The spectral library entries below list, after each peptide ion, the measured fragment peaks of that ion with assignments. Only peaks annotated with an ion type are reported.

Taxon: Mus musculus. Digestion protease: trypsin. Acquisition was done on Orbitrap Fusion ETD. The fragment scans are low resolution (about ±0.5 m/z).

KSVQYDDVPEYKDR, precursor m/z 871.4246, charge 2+
581.2 13 y(4)
721.2 17 b(6)
807.4 100 y(6)
808.4 51 y(6) M+1
836.4 54 b(7)
837.5 24 b(7) M+1
906.4 57 y(7)
907.3 32 y(7) M+1
935.4 37 b(8)
936.4 15 b(8) M+1
1021.4 19 y(8)
1136.5 31 y(9)
1161.5 13 b(10)
1299.5 34 y(10)
1300.5 29 y(10) M+1
1567.7 12 b(13)
Match confidence: 99%